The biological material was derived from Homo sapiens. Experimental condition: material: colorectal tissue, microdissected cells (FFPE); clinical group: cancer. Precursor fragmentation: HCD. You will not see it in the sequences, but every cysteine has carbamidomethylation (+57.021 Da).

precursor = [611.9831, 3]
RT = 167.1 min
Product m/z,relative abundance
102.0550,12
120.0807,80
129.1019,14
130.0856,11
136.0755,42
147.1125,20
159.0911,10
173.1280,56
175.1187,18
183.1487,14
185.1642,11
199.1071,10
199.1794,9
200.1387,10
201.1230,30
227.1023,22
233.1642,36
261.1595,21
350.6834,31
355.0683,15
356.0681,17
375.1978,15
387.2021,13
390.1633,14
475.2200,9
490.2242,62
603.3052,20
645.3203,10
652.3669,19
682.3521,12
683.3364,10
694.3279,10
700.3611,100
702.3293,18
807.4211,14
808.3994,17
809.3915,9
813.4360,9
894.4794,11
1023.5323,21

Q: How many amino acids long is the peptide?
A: Residues: 17.

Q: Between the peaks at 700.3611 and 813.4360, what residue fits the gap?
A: The step is 113.0749; leucine or isoleucine (L/I) has residue mass 113.0841 and matches it.

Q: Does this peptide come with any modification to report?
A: Yes, record deamidation on N13.

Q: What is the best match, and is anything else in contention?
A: FLASPEYVNLPIN[Deamidated]GNGK
Est. probability: 98%

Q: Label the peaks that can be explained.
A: 147.1125 y1+, 375.1978 y4+, 490.2242 y5+, 603.3052 y6+, 700.3611 y7+, 350.6834 y7++, 813.4360 y8+, 261.1595 b2+, 645.3203 b6+, 129.1019 y1-H2O+, 130.0856 y1-NH3+, 683.3364 y7-NH3+, 233.1642 a2+, 199.1071 internal PE-CO, 227.1023 internal PE, 390.1633 internal PEY, 102.0550 imm E, 120.0807 imm F, 136.0755 imm Y

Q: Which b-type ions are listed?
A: b2 and b6.

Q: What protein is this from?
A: Glutathione S-transferase P (GSTP1, P09211), residues 193 to 209.

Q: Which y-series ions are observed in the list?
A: y1, y4, y5, y6, y7 and y8.